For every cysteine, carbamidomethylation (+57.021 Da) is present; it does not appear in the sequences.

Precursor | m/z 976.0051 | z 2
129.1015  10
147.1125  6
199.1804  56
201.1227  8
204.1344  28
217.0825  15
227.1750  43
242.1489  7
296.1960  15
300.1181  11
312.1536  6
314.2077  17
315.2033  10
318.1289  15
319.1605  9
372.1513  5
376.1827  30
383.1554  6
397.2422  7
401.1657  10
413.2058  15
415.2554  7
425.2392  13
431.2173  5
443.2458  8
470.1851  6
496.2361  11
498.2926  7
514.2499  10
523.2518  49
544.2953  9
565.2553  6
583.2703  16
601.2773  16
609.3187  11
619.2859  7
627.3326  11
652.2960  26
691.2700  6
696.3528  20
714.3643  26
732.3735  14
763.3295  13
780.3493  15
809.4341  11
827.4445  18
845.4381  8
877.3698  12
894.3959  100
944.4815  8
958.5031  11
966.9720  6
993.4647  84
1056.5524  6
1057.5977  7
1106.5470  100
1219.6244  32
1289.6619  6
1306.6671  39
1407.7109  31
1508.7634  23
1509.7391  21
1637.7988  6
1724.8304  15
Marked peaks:
| m/z | ion |
|---|---|
| 129.1015 | y1-H2O |
| 147.1125 | y1 |
| 199.1804 | a2 |
| 201.1227 | int(LS) |
| 204.1344 | y2 |
| 217.0825 | int(SE) |
| 227.1750 | b2 |
| 296.1960 | b3-H2O |
| 300.1181 | int(SET-H2O) |
| 314.2077 | b3 |
| 318.1289 | int(SET) |
| 319.1605 | y3 |
| 372.1513 | int(NQE) |
| 376.1827 | y4 |
| 415.2554 | a4 |
| 425.2392 | b4-H2O |
| 443.2458 | b4 |
| 523.2518 | y5 |
| 544.2953 | b5 |
| 627.3326 | b6-H2O |
| 652.2960 | y6 |
| 714.3643 | b7-H2O |
| 732.3735 | b7 |
| 763.3295 | y7-NH3 |
| 780.3493 | y7 |
| 827.4445 | b8-H2O |
| 877.3698 | y8-NH3 |
| 894.3959 | y8 |
| 993.4647 | y9 |
| 1057.5977 | b10 |
| 1106.5470 | y10 |
| 1219.6244 | y11 |
| 1306.6671 | y12 |
| 1407.7109 | y13 |
| 1508.7634 | y14 |
| 1637.7988 | y15 |
| 1724.8304 | y16 |
Proposed peptides:
  LLSETTSLLVNQEFGDGK (99%)
Monoisotopic mass: 1949.9946 Da
Error: +0.5 ppm
Observed mass: 1949.996 Da

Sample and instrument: Sample conditions: run type: standard. Spectra were acquired by HCD fragmentation. These are synthetic peptides, not a digest.